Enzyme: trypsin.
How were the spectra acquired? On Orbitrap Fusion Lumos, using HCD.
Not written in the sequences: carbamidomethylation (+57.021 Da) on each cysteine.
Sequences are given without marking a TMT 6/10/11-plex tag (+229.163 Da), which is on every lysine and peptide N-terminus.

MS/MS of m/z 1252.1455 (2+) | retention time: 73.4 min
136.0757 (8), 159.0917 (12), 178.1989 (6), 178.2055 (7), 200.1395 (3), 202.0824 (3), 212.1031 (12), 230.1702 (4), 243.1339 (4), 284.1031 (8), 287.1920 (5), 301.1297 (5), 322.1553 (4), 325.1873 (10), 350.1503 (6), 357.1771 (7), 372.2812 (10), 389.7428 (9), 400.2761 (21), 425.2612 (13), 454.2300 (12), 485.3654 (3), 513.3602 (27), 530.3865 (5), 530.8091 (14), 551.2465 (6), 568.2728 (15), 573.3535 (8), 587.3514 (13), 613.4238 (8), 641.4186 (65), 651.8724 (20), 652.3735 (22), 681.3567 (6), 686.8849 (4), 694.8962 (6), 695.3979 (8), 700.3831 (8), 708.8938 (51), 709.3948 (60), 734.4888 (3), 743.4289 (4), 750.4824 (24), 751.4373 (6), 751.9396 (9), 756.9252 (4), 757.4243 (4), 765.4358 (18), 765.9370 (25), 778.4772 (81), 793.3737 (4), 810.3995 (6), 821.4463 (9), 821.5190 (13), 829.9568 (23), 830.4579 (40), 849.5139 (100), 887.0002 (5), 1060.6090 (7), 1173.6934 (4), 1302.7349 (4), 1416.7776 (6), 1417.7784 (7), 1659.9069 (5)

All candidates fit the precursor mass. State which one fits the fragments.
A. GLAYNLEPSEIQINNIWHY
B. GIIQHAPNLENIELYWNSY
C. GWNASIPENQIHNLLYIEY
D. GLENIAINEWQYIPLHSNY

Option B, GIIQHAPNLENIELYWNSY. Matched b and y ion counts: 3 for A, 15 for B, 1 for C and 2 for D.

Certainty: 99%
Annotated peaks: b6 = 849.5139 | b5 = 778.4772 | b4 = 641.4186 | b11 2+ isotope = 709.3948 | b11 2+ = 708.8938 | b13 2+ isotope = 830.4579 | b3 = 513.3602 | b12 2+ isotope = 765.9370 | a5 = 750.4824 | b13 2+ = 829.9568 | b10 2+ isotope = 652.3735 | b2 = 400.2761 | b10 2+ = 651.8724 | b12 2+ = 765.4358 | PNLEN internal = 568.2728 | a6 = 821.5190 | b9 2+ = 587.3514 | PN internal = 212.1031 | PNLE internal = 454.2300 | imm(W) = 159.0917 | a2 = 372.2812 | PNL internal = 325.1873 | b13-NH3 2+ = 821.4463 | a4 = 613.4238 | b11-NH3 2+ = 700.3831 | imm(Y) = 136.0757 | NLE internal = 357.1771 | b8 = 1060.6090 | b11 isotope = 1417.7784 | PNLENI internal = 681.3567 | b11 = 1416.7776 | YW internal = 350.1503 | b1 = 287.1920 | WN internal = 301.1297 | b10 = 1302.7349 | b9 = 1173.6934 | LE internal = 243.1339 | YW-CO internal = 322.1553 | b12-NH3 2+ isotope = 757.4243 | tag ion = 230.1702 | b12-NH3 2+ = 756.9252 | a3 = 485.3654 | NS internal = 202.0824